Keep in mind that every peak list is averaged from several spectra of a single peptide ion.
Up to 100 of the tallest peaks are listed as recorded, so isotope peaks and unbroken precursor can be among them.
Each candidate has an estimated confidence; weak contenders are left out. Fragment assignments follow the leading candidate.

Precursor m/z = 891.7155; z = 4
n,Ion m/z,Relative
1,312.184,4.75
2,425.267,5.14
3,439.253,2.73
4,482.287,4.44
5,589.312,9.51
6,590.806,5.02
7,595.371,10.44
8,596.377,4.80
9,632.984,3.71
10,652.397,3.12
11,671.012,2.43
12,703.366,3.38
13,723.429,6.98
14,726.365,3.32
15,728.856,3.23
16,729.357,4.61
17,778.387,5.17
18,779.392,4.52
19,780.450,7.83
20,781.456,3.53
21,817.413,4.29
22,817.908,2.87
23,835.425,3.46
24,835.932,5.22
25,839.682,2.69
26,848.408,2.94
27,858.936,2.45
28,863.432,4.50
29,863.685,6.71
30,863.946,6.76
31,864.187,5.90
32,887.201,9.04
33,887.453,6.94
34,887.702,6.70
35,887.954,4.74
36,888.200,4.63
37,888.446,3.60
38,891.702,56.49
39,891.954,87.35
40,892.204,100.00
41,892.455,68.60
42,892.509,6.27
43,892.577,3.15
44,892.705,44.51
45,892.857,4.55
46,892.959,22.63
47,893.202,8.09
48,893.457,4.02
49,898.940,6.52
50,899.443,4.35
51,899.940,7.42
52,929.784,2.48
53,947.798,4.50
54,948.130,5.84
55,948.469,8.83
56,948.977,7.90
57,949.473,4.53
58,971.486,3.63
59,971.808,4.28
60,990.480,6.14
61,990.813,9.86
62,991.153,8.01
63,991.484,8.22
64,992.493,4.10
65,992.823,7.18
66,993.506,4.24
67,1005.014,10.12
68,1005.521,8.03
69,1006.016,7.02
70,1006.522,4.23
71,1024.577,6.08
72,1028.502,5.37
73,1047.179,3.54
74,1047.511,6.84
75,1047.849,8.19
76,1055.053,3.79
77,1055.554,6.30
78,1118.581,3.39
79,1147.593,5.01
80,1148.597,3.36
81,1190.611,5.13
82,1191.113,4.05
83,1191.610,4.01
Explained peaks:
- 589.312: y5
- 726.365: y6
- 817.413: y14++
- 898.940: y15++
- 1005.014: y17++
- 703.366: y18+++
- 1118.581: y19++
- 1190.611: y21++
- 947.798: y25+++
- 971.486: y26+++
- 990.480: y27+++
- 1047.179: y29+++
- 863.432: y32++++
- 312.184: b3
- 425.267: b4
- 482.287: b5
- 595.371: b6
- 652.397: b7
- 723.429: b8
- 780.450: b9
- 1024.577: b11
- 887.201: parent-H2O++++
- 887.453: parent-NH3++++
- 891.702: parent++++
- 596.377: b6 13C
- 781.456: b9 13C
- 817.908: y14++ 13C
- 863.685: y32++++ 13C
- 863.946: y32++++ 13C2
- 864.187: y32++++ 13C3
- 887.702: parent-NH3++++ 13C
- 887.954: parent-NH3++++ 13C2
- 888.200: parent-NH3++++ 13C3
- 891.954: parent++++ 13C
- 892.204: parent++++ 13C2
- 892.455: parent++++ 13C3
- 899.443: y15++ 13C
- 899.940: y15++ 13C2
- 948.130: y25+++ 13C
- 948.469: y25+++ 13C2
- 971.808: y26+++ 13C
- 990.813: y27+++ 13C
- 991.153: y27+++ 13C2
- 991.484: y27+++ 13C3
- 1005.521: y17++ 13C
- 1006.016: y17++ 13C2
- 1006.522: y17++ 13C3
- 1047.511: y29+++ 13C
- 1047.849: y29+++ 13C2
- 1191.113: y21++ 13C
- 1191.610: y21++ 13C2
Peptide: IPTIGIGAGPFC[Carbamidomethyl]SGQVLVYHDLLGMLQHPHHAK (very strong, 98%)
Mods: carbamidomethylation on C12 | Calculated monoisotopic mass: 3562.8330 Da | Explained intensity: 75% | Bond coverage: 17 of 32

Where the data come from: Sample source (organism): Zea mays. Fragmentation | CID.